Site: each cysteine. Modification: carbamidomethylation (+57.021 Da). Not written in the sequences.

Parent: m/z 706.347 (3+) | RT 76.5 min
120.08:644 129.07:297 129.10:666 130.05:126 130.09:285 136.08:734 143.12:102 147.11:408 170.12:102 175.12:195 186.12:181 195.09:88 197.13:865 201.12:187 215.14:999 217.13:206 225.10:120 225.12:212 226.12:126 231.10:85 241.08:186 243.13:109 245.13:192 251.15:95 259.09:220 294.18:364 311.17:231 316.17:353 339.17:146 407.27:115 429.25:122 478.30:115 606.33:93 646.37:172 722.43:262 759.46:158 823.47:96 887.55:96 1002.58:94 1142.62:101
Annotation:
- y1 +K, 147.11
- y2 +F, 294.18
- y4 +AL, 478.30
- y6 +PF, 722.43
- y7 +T, 823.47
- y10 +GYV, 1142.62
- b2 +EI, 243.13
- y1-H2O, 129.10
- y1-NH3, 130.09
- b2-H2O, 225.12
- a2, 215.14
- internal-HG, 195.09
- internal-VT, 201.12
- internal-PF-CO, 217.13
- internal-SH, 225.10
- internal-EE-CO, 231.10
- internal-EE-H2O, 241.08
- internal-PF, 245.13
- internal-EE, 259.09
- internal-PFA, 316.17
- internal-PFAL, 429.25
- imm. F, 120.08
- imm. Y, 136.08
Best hit: EIEEYSSHGYVTPFALFK (fairly high, 90%)
Mods: none
Explained intensity: 68%
Bond coverage: 7 of 17
From protein: Phosphoribosyl transferase domain protein (TDE_1612, Q73M97)
Taxon: Treponema denticola

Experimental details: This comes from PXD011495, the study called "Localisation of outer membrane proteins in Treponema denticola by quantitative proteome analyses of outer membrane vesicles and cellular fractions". Origin (species): Treponema denticola ATCC 35405. Experimental condition: strain: ATCC 35405. The protein sample was treated with trypsin for digestion. For these measurements the instrument was Q Exactive and fragmentation was done by HCD.